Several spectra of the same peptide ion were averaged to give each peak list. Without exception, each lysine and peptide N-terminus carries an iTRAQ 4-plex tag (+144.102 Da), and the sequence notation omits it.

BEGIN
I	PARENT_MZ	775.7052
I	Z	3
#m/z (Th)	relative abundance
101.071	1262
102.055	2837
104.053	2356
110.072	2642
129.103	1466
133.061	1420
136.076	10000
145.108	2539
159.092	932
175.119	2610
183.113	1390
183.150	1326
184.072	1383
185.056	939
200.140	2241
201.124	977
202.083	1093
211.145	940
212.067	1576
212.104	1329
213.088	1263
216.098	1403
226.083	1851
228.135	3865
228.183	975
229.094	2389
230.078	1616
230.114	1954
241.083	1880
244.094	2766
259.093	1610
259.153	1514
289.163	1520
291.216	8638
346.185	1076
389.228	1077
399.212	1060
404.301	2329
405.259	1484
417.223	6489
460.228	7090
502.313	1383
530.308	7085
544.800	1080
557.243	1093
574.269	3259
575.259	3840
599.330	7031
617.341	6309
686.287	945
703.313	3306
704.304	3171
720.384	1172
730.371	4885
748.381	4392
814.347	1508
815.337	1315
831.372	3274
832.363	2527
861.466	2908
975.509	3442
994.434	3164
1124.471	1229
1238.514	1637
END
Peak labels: 175.119 = y1 +R, 289.163 = y2 +N, 460.228 = y4 +GN, 574.269 = y5 +N, 703.313 = y6 +E, 831.372 = y7 +Q, 994.434 = y8 +Y, 259.153 = b1 +N, 346.185 = b2 +S, 417.223 = b3 +A, 530.308 = b4 +I, 617.341 = b5 +S, 748.381 = b6 +M, 861.466 = b7 +L, 975.509 = b8 +N, 557.243 = y5-NH3, 686.287 = y6-NH3, 814.347 = y7-NH3, 399.212 = b3-H2O, 599.330 = b5-H2O, 730.371 = b6-H2O, 389.228 = a3, 502.313 = a4, 720.384 = a6, 183.113 = int. IS-H2O, 200.140 = int. LN-CO, 201.124 = int. IS, 216.098 = int. NE-CO, 226.083 = int. NE-H2O, 228.135 = int. LN, 229.094 = int. NN, 244.094 = int. NE, 101.071 = imm Q, 102.055 = imm E, 104.053 = imm M, 136.076 = imm Y, 145.108 = intact tag, 815.337 = y7-NH3 M+1, 832.363 = y7 M+1
Interpretation: NSAISMLNLNEYQENGNNR - 99%
Molecular formula: C92[13C]3H153N30[15N]O35S | Calculated mass: 2324.0937 Da | Explained intensity: 71% | Residues the ladder does not order: L9-E11, G16-N17

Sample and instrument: The sample is from Plasmodium falciparum. Fragmentation | HCD.